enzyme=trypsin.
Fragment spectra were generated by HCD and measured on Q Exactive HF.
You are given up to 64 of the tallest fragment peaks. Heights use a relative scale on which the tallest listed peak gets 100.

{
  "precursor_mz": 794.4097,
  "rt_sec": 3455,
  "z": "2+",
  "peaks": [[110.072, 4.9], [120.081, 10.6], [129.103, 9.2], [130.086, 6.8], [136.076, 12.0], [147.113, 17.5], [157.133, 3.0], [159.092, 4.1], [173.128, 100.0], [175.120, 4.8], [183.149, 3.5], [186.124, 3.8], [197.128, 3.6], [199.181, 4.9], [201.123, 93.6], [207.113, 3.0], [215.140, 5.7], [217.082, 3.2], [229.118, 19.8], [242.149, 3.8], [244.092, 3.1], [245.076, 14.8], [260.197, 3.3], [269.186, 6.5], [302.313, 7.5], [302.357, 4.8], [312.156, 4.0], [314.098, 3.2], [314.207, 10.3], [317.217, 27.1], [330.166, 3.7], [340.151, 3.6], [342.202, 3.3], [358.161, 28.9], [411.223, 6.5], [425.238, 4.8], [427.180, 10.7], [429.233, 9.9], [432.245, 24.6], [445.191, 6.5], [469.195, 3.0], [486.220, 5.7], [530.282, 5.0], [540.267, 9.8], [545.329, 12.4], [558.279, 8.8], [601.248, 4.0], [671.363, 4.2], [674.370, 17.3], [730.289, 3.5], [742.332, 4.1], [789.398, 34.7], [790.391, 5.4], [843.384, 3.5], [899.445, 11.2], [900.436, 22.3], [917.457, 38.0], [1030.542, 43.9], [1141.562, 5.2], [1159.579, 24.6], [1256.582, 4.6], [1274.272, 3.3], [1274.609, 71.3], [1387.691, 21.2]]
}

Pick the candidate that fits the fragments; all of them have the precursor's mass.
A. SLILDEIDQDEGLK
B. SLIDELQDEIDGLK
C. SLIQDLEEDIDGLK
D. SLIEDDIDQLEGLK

The answer is SLIDELQDEIDGLK, option B.

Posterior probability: 99%
Ion assignments: y1-H2O 129.10; y1-NH3 130.09; y1 147.11; a2 173.13; b2 201.12; internal DE-CO 217.08; internal ID 229.12; internal LQ 242.15; internal QD 244.09; internal DE 245.08; y2 260.20; b3 314.21; y3 317.22; internal IDE-H2O 340.15; internal LID 342.20; internal IDE 358.16; b4-H2O 411.22; b4 429.23; y4 432.25; internal DELQ 486.22; a5 530.28; b5-H2O 540.27; y5 545.33; b5 558.28; b6 671.36; y6 674.37; y7 789.40; y8-H2O 899.45; y8-NH3 900.44; y8 917.46; y9 1030.54; y10 1159.58; y11 1274.61; y12 1387.69